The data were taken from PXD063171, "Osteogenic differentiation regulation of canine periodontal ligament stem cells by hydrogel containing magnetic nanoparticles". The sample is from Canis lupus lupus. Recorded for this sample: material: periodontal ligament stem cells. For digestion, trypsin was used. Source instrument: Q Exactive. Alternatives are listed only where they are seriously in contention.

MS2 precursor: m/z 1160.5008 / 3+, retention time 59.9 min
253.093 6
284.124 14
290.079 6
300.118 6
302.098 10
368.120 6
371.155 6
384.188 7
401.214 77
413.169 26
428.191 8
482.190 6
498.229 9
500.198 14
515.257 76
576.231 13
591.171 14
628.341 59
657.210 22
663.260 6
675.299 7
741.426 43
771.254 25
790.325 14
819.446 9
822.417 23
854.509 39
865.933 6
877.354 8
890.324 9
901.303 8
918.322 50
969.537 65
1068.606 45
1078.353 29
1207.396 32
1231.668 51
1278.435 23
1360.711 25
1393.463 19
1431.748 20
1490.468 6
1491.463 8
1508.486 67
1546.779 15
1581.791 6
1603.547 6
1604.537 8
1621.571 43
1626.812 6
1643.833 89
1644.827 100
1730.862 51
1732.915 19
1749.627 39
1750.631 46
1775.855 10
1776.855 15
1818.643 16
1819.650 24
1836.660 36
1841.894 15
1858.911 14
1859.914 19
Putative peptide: HDDSSDNFC[Carbamidomethyl]EADDIQSPDAEYVDLLLNPER
Reliability: 0.99
PTMs: carbamidomethylation on C9
Formula: C145H215N39O59S
Calculated mass: 3478.4743 Da
Matched intensity: 92%
Cleavages seen: 24 of 29
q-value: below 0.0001
Order taken from the database: H1-D2, S4-D6, P28-R30
Peak labels: {"1644.827": "y14 M+1", "1643.833": "y14", "401.214": "y3", "515.257": "y4", "1508.486": "b13", "969.537": "y8", "628.341": "y5", "1231.668": "y10", "1730.862": "y15", "918.322": "b8", "1750.631": "b15 M+1", "1068.606": "y9", "741.426": "y6", "1621.571": "b14", "1749.627": "b15", "854.509": "y7", "1836.660": "b16", "1207.396": "b10", "1078.353": "b9", "413.169": "internal PDAE", "771.254": "b7", "1360.711": "y11", "1819.650": "b16-NH3", "1278.435": "b11", "822.417": "y14(2+)", "657.210": "b6", "1431.748": "y12", "1859.914": "y16 M+1", "1393.463": "b12", "1818.643": "b16-H2O", "1841.894": "y16-NH3", "1546.779": "y13", "1858.911": "y16", "284.124": "internal PDA", "576.231": "internal PDAEY", "302.098": "internal ADD", "498.229": "y4-NH3", "890.324": "a8", "1491.463": "b13-NH3", "901.303": "b8-NH3", "1604.537": "b14-NH3", "384.188": "y3-NH3", "675.299": "internal PDAEYV", "1626.812": "y14-NH3", "253.093": "b2", "300.118": "internal SPD", "1490.468": "b13-H2O", "371.155": "internal SPDA", "368.120": "b3", "290.079": "internal C[Carbamidomethyl]E", "1603.547": "b14-H2O", "865.933": "y15(2+)"}